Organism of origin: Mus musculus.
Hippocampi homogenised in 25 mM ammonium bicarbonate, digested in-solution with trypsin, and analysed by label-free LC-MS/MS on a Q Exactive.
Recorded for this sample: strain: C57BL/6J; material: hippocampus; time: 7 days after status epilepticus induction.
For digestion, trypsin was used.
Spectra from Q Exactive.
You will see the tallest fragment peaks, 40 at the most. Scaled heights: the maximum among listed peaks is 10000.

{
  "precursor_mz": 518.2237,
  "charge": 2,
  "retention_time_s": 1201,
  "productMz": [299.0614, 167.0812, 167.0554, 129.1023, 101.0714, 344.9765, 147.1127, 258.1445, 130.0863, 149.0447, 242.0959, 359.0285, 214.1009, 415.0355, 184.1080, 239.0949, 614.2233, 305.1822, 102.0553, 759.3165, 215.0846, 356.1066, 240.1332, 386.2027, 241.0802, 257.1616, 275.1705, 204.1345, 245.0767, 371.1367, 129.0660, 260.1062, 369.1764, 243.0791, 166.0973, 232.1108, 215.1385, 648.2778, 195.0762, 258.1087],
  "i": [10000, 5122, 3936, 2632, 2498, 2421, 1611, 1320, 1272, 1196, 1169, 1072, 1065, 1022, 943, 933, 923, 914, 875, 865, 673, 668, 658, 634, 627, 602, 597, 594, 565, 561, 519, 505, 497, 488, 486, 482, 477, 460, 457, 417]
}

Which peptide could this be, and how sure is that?
QMQEDEQK
ID confidence: 99%

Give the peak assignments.
y1 = 147.1127 | y2 = 275.1705 | y5 = 648.2778 | b2 = 260.1062 | y1-H2O = 129.1023 | y1-NH3 = 130.0863 | y2-H2O = 257.1616 | y2-NH3 = 258.1445 | y3-H2O = 386.2027 | y6-NH3 = 759.3165 | b2-H2O = 242.0959 | b2-NH3 = 243.0791 | b3-NH3 = 371.1367 | b5-H2O = 614.2233 | a1 = 101.0714 | a2 = 232.1108 | imm E = 102.0553

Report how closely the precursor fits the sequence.
We calculate m/z 518.2242, so the error is -1.0 ppm.